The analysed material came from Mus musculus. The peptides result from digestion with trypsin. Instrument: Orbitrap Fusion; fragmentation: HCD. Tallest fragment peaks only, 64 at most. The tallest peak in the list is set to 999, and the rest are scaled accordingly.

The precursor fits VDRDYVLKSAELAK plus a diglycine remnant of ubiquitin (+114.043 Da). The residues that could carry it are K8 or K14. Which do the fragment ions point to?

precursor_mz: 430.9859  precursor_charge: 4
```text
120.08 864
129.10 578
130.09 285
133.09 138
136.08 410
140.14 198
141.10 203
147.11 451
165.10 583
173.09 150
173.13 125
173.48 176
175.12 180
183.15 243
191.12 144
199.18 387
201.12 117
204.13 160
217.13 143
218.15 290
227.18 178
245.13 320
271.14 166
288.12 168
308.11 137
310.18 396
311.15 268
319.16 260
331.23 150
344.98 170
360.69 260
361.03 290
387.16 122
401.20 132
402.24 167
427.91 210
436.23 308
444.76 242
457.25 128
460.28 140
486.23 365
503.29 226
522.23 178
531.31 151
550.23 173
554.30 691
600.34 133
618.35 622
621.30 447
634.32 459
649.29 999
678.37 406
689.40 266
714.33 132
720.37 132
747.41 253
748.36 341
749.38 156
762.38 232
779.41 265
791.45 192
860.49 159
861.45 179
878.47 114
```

y1 at 147.11, y2 at 218.15 and y5 at 531.31: consistent with K8, not with K14. The modification sits at K8, so the peptide is VDRDYVLK[+114.0429]SAELAK.

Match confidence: very high
Annotation: 129.10: y1-H2O, 130.09: y1-NH3, 136.08: Imm-Y, 147.11: y1, 201.12: y2-NH3, 218.15: y2, 288.12: internal SAE, 331.23: y3, 387.16: internal DRD, 401.20: internal SAEL, 460.28: y4, 486.23: b4, 531.31: y5, 550.23: internal DRDY, 600.34: y6-H2O, 618.35: y6, 621.30: a5, 649.29: b5, 720.37: a6, 748.36: b6, 779.41: b13-NH3++, 860.49: y7, 861.45: b7